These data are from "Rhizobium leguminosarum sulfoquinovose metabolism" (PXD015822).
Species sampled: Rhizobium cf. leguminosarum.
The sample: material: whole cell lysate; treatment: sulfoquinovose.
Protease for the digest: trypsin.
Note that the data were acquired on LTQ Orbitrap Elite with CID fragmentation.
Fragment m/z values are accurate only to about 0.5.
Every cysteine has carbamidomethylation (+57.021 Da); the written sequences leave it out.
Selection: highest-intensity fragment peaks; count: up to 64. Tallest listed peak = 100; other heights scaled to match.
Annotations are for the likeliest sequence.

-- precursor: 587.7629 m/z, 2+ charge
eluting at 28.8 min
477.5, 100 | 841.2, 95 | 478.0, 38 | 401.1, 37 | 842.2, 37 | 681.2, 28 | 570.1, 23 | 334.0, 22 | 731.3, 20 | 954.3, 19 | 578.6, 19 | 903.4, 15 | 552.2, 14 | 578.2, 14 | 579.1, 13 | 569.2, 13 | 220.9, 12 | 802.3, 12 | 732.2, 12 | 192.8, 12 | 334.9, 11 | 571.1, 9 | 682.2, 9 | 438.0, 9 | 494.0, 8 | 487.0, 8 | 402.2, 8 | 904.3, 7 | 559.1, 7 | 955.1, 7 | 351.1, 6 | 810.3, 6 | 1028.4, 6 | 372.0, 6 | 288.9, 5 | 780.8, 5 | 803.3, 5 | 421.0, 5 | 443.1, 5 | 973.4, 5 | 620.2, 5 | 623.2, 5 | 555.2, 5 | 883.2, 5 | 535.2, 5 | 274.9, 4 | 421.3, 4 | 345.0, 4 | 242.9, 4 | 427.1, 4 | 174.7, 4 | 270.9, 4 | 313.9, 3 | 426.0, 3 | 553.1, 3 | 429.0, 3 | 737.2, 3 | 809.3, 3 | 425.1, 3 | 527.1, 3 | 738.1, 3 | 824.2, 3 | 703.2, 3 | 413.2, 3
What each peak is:
y3 +GAK 274.9
y4 +Y 438.0
y5 +N 552.2
y6 +E 681.2
y7 +C 841.2
y8 +I 954.3
y8 2+ 477.5
y9 2+ +Y 559.1
b2 +GY 220.9
b3 +I 334.0
b4 +C 494.0
b5 +E 623.2
b6 +N 737.2
b9 +YGA 1028.4
y5-NH3 535.2
y7-NH3 824.2
b7-NH3 883.2
a2 192.8
parent-H2O 2+ 578.6
y5 13C 553.1
y6 13C 682.2
y7 13C 842.2
Best hit: GYICENYGAK
Certainty: 99%
Modifications: only the fixed ones
Molecular formula: C51H75N13O17S
Theoretical neutral mass: 1173.5125 Da
Precursor mass error: -1.0 ppm
Explained intensity: 54%
Precursor neutral mass: 1173.511 Da
Order not fixed by the main ion series: G8-A9